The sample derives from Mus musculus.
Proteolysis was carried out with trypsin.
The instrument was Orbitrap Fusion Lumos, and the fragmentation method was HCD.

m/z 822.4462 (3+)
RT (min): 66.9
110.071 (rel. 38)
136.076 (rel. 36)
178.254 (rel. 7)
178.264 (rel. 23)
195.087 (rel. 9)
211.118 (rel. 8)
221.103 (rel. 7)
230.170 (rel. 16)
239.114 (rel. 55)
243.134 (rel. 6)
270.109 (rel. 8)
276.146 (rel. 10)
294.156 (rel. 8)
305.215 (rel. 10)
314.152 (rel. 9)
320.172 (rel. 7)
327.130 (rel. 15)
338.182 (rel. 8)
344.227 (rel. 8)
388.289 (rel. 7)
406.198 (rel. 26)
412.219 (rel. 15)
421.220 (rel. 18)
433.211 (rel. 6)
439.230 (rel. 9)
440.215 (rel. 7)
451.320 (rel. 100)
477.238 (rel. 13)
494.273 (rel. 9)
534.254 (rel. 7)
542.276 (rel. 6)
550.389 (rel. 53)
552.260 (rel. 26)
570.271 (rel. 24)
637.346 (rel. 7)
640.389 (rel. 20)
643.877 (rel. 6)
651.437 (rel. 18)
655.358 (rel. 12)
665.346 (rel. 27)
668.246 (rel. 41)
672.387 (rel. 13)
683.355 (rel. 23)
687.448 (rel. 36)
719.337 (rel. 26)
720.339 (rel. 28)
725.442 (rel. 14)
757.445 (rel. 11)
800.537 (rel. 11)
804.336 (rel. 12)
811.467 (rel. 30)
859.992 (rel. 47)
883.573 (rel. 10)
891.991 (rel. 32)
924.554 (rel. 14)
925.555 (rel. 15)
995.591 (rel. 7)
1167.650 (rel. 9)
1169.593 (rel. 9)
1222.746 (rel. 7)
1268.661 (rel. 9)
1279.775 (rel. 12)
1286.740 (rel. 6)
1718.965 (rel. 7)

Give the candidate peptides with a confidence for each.
HTVTMIPGDGIGPELM[+15.9949]LHVK[+304.2071] (high) / HTVTMIPGDGIGP[+15.9949]ELMLHVK[+304.2071] (very low)
Localization is not certain.

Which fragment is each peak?
451.320 → y1
550.389 → y2
687.448 → y3
344.227 → y3^2+
800.537 → y4
1286.740 → y8
643.877 → y8^2+
672.387 → y9^2+
757.445 → y11^2+
891.991 → y14^2+
239.114 → b2
338.182 → b3
439.230 → b4
570.271 → b5
683.355 → b6
883.573 → y5-CH4SO
1222.746 → y8-CH4SO
1279.775 → y9-CH4SO
640.389 → y9-CH4SO^2+
725.442 → y11-CH4SO^2+
859.992 → y14-CH4SO^2+
221.103 → b2-H2O
320.172 → b3-H2O
421.220 → b4-H2O
552.260 → b5-H2O
665.346 → b6-H2O
211.118 → a2
542.276 → a5
655.358 → a6
243.134 → internal EL
270.109 → internal PGD
327.130 → internal PGDG
433.211 → internal TVTM
440.215 → internal PGDGI
110.071 → imm. H
305.215 → tag ion

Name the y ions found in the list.
y1, y2, y3, y4, y8, y9, y11 and y14.